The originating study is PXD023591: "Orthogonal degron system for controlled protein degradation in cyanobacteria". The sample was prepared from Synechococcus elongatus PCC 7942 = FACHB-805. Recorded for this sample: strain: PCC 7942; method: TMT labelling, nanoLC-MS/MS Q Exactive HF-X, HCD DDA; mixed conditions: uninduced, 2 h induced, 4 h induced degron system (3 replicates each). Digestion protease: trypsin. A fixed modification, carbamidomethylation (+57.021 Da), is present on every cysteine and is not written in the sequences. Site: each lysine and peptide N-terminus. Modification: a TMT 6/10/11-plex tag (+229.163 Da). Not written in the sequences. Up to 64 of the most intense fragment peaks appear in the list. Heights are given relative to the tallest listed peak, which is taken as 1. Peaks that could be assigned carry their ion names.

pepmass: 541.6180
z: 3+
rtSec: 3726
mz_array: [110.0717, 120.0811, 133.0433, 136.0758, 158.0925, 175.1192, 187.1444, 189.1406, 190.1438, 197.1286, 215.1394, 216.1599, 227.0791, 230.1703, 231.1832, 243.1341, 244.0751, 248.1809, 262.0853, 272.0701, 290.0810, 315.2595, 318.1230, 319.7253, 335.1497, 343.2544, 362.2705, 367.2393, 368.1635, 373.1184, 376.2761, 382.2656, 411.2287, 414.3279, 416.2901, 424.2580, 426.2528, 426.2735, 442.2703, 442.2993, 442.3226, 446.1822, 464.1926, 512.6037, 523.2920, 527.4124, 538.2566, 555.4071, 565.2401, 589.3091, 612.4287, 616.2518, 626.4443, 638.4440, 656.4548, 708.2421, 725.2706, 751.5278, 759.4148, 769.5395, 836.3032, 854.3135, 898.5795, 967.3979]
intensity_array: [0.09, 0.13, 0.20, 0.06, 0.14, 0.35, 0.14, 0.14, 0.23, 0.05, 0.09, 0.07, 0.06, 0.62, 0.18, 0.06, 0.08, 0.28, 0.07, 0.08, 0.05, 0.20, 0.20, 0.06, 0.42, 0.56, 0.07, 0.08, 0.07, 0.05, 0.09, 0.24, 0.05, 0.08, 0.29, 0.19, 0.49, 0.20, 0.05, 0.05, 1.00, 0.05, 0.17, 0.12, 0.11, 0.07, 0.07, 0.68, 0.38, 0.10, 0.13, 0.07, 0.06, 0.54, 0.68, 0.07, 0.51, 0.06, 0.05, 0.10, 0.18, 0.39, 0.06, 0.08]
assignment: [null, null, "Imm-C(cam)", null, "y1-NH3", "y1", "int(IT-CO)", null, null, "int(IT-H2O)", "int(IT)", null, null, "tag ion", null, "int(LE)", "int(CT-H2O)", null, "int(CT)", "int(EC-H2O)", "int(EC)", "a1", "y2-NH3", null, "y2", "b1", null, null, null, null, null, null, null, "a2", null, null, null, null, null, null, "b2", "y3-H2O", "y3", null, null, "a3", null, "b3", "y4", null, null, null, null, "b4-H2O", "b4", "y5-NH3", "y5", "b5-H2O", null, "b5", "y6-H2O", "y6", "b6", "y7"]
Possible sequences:
- IVITLECTECR [99%]
Calculated mass: 1621.8371 Da; Error: -3.0 ppm; Matched intensity: 68%; Organism: Synechococcus elongatus; Measured neutral mass: 1621.832 Da; Order not fixed by the main ion series: none